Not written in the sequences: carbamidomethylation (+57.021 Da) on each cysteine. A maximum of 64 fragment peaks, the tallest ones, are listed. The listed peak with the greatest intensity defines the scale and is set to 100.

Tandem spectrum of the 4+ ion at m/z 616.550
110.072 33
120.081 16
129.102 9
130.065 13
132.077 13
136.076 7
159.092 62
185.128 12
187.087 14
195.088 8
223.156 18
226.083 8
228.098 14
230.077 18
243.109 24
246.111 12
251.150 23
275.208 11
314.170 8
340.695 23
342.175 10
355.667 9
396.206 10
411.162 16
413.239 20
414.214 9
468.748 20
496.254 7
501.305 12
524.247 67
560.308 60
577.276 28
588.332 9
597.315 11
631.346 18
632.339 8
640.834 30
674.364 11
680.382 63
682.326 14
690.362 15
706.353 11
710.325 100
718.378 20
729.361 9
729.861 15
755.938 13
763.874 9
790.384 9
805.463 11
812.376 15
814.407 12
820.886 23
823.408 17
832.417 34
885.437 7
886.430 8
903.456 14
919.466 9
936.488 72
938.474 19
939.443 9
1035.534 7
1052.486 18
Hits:
1. HGTDLWIDNMSSAVPNHSPEKK [99%]
Mods: none; Calculated mass: 2462.1649 Da; Matched intensity: 48%; Source protein: ADP-ribosylation factor GTPase-activating protein 2 (ARFGAP2, Q8N6H7); Taxon: Homo sapiens; Stretches of unproven order: H1-G2, T3-D4, D8-N9, S12-V14, P15-H17, P19-E20
Fragment matches:
110.072 33 immonium H
120.081 16 unassigned
129.102 9 y1-H2O+
130.065 13 unassigned
132.077 13 unassigned
136.076 7 unassigned
159.092 62 immonium W
185.128 12 unassigned
187.087 14 unassigned
195.088 8 b2+
223.156 18 unassigned
226.083 8 unassigned
228.098 14 unassigned
230.077 18 internal-DN
243.109 24 unassigned
246.111 12 unassigned
251.150 23 unassigned
275.208 11 y2+
314.170 8 unassigned
340.695 23 unassigned
342.175 10 unassigned
355.667 9 b6++
396.206 10 unassigned
411.162 16 b4+
413.239 20 unassigned
414.214 9 unassigned
468.748 20 y8++
496.254 7 a5+
501.305 12 y4+
524.247 67 b5+
560.308 60 unassigned
577.276 28 unassigned
588.332 9 y5+
597.315 11 y11++
631.346 18 unassigned
632.339 8 unassigned
640.834 30 y12++
674.364 11 unassigned
680.382 63 unassigned
682.326 14 a6+
690.362 15 unassigned
706.353 11 y13++
710.325 100 b6+
718.378 20 unassigned
729.361 9 unassigned
729.861 15 unassigned
755.938 13 unassigned
763.874 9 unassigned
790.384 9 unassigned
805.463 11 unassigned
812.376 15 y15-NH3++
814.407 12 unassigned
820.886 23 y15++
823.408 17 b7+
832.417 34 unassigned
885.437 7 unassigned
886.430 8 unassigned
903.456 14 unassigned
919.466 9 y8-NH3+
936.488 72 y8+
938.474 19 unassigned
939.443 9 unassigned
1035.534 7 unassigned
1052.486 18 b9+

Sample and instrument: The analysed material came from Homo sapiens. Conditions of this sample: extract: whole proteome; method: triplex SILAC (light/medium/heavy), basic reversed-phase fractionation, Q Exactive; silac mix: light DMSO, medium lenalidomide 1 uM, heavy lenalidomide 10 uM; fraction: 08. Digestion was done with trypsin. Note that fragmentation was by HCD.